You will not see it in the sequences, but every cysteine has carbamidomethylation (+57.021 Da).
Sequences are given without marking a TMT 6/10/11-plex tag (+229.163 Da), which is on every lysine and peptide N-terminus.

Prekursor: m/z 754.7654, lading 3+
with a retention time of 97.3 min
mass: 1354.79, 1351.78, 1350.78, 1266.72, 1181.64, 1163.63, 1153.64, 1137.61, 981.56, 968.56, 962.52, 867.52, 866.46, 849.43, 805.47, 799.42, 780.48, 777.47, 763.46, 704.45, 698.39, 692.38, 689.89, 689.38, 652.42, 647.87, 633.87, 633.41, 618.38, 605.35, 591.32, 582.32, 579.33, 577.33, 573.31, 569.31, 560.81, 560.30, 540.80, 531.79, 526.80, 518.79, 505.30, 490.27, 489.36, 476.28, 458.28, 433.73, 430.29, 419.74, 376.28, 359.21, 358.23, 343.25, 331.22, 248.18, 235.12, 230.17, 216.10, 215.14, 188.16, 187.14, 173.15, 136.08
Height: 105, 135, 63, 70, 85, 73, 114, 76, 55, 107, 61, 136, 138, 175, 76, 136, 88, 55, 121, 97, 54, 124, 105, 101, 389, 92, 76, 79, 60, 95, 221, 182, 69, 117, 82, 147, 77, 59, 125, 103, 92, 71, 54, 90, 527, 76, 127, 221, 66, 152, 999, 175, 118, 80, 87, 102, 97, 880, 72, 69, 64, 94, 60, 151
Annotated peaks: 376.28 = y(1) +K, 489.36 = y(2) +I, 652.42 = y(3) +Y, 780.48 = y(4) +Q, 867.52 = y(5) +S, 968.56 = y(6) +T, 331.22 = b(1) +T, 866.46 = b(5), 433.73 = b(5)²⁺, 490.27 = b(6)²⁺ +L, 540.80 = b(7)²⁺ +T, 1181.64 = b(8) +T, 591.32 = b(8)²⁺, 647.87 = b(9)²⁺ +L, 698.39 = b(10)²⁺ +T, 763.46 = y(4)-NH3, 1266.72 = y(9)-NH3, 633.87 = y(9)-NH3²⁺, 849.43 = b(5)-NH3, 962.52 = b(6)-NH3, 531.79 = b(7)-H2O²⁺, 1163.63 = b(8)-H2O, 582.32 = b(8)-H2O²⁺, 689.38 = b(10)-H2O²⁺, 1153.64 = a(8), 187.14 = int. LT-CO, 215.14 = int. LT, 216.10 = int. SQ, 136.08 = immonium Y, 230.17 = tag ion, 689.89 = b(10)-H2O²⁺ isotope
Peptide: TRYSELTTLTSQYIK [very strong, 99%]
Chemical formula: C96[13C]8H170N22[15N]2O31 | Calculated monoisotopic mass: 2261.2673 Da | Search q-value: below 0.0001 | Order taken from the database: R2-E5
Probable second peptide in the scan: EVFSIAGTVK, charge 2, m/z 754.96; its peaks: 458.28 = b(2), 605.35 = b(3), 633.41 = y(4), 692.38 = b(4), 704.45 = y(5), 805.47 = b(5)

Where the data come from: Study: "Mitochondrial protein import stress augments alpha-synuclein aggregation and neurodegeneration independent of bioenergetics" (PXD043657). The sample was sourced from Mus musculus. The sample: material: spinal cord, Triton X-100 insoluble fraction; extract: 0.5% Triton X-100 insoluble fraction. The protein sample was treated with trypsin for digestion. The instrument was Orbitrap Fusion Lumos.